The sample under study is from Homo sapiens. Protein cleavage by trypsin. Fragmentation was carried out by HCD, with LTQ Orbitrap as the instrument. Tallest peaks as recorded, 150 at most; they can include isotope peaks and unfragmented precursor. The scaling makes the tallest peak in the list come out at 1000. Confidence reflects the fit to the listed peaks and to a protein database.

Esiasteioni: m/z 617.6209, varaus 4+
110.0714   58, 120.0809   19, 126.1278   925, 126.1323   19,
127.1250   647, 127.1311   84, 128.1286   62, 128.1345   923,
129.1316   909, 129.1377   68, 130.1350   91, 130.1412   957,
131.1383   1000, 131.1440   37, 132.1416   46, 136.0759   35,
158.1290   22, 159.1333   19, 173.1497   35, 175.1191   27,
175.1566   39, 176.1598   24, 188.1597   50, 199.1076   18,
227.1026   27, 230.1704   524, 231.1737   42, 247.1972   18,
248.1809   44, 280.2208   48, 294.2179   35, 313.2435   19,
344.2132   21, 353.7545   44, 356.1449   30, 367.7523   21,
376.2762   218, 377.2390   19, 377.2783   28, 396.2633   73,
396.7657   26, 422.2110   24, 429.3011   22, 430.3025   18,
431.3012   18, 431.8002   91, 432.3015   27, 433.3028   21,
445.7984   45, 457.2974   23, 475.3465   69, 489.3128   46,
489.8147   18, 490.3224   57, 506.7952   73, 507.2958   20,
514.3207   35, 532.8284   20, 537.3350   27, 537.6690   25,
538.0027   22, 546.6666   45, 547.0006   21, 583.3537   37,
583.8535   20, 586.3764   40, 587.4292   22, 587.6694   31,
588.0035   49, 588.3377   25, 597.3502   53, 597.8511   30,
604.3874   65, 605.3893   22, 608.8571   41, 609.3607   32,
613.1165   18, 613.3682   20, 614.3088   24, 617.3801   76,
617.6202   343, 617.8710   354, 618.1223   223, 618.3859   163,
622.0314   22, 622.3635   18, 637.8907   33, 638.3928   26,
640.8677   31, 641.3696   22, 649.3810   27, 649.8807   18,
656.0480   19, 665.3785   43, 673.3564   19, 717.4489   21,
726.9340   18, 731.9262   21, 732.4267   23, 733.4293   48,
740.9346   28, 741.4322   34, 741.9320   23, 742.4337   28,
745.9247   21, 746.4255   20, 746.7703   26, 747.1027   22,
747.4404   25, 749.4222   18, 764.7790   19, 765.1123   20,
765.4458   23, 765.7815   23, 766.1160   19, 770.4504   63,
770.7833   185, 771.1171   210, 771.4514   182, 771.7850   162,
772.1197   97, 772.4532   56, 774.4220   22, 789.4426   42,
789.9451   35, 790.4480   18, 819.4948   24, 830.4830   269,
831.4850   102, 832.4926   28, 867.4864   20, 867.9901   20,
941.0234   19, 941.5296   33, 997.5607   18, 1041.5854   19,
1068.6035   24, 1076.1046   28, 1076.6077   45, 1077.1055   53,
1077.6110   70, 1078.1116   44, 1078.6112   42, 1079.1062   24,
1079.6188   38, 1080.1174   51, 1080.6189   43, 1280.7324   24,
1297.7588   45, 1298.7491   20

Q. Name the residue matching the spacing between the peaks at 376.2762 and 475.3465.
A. The match is valine (V): gap 99.0703, residue mass 99.0684.

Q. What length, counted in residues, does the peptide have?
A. Length: 14 residues.

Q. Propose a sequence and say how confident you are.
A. [TMT6plex]-K[TMT6plex]FGVSSESK[TMT6plex]PEEVK[TMT6plex] (prob. 0.99)

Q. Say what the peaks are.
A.
- 376.2762: y1
- 475.3465: y2
- 604.3874: y3
- 733.4293: y4
- 830.4830: y5
- 637.8907: y7²⁺
- 745.9247: y9²⁺
- 789.4426: y10²⁺
- 867.4864: y12²⁺
- 941.0234: y13²⁺
- 587.4292: b1
- 294.2179: b1²⁺
- 367.7523: b2²⁺
- 396.2633: b3²⁺
- 445.7984: b4²⁺
- 489.3128: b5²⁺
- 532.8284: b6²⁺
- 597.3502: b7²⁺
- 1280.7324: b8
- 640.8677: b8²⁺
- 819.4948: b9²⁺
- 546.6666: b9³⁺
- 622.0314: b11³⁺
- 586.3764: y3-H2O
- 613.1165: prec-H2O⁴⁺
- 613.3682: prec-NH3⁴⁺
- 617.6202: prec⁴⁺
- 356.1449: internal PEE
- 120.0809: imm(F)
- 230.1704: tag ion
- 126.1278: reporter
- 126.1323: reporter
- 127.1250: reporter
- 127.1311: reporter
- 128.1286: reporter
- 128.1345: reporter
- 129.1316: reporter
- 129.1377: reporter
- 130.1350: reporter
- 130.1412: reporter
- 131.1383: reporter
- 131.1440: reporter
- 132.1416: reporter isotope
- 231.1737: tag ion isotope
- 377.2783: y1 isotope
- 396.7657: b3²⁺ isotope
- 489.8147: b5²⁺ isotope
- 547.0006: b9³⁺ isotope
- 597.8511: b7²⁺ isotope
- 605.3893: y3 isotope
- 617.8710: prec⁴⁺ isotope
- 618.1223: prec⁴⁺ 2nd isotope
- 622.3635: b11³⁺ isotope
- 638.3928: y7²⁺ isotope
- 641.3696: b8²⁺ isotope
- 746.4255: y9²⁺ isotope
- 789.9451: y10²⁺ isotope
- 790.4480: y10²⁺ 2nd isotope
- 831.4850: y5 isotope
- 832.4926: y5 2nd isotope
- 867.9901: y12²⁺ isotope
- 941.5296: y13²⁺ isotope